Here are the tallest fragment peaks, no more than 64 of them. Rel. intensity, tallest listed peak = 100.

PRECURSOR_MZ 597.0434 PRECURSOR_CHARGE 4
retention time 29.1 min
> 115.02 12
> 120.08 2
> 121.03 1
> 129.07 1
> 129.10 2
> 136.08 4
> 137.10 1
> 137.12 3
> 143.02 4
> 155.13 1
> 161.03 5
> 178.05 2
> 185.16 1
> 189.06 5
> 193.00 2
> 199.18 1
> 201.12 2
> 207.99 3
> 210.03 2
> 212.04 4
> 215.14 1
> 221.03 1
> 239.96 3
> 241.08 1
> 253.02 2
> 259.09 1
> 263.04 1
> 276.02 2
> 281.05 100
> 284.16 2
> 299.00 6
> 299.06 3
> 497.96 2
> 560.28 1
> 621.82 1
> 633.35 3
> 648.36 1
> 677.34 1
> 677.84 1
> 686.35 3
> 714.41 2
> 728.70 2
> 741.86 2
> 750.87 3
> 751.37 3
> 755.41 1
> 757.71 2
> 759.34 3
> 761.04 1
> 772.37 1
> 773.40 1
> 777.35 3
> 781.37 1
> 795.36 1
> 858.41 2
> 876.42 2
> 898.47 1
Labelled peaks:
120.08  F immonium
137.12  y1-H2O
155.13  y1
621.82  y10++
648.36  y5
677.34  y11-H2O++
677.84  y11-H2O++ iso1
686.35  y11++
728.70  y17+++
741.86  y12-H2O++
750.87  y12++
751.37  y12++ iso1
757.71  y18+++
772.37  b6
Likeliest peptide: NSFR(+10.01)EQLEEEEEAK(+8.01)HNLEK(+8.01)
Conf.: 90%
Modified residues: a heavy SILAC label on R4, a heavy SILAC label on K14 and a heavy SILAC label on K19
Theoretical neutral mass: 2384.1454 Da
Precursor error: -0.4 ppm
Share of listed intensity explained: 12%
Species: Homo sapiens
Stretches of unproven order: F3-Q6, E10-K14, H15-E18

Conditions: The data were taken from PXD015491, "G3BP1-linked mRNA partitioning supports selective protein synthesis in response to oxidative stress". Derived from Homo sapiens. Sample details: strain: PC-3; material: cells; extract: streptavidin pull-down of APEX-biotinylated proteins; silac mix: light empty-vector APEX control and heavy APEX-G3BP1. Peptides were generated by digestion with trypsin. Fragmentation: HCD; instrument: Orbitrap Fusion Lumos.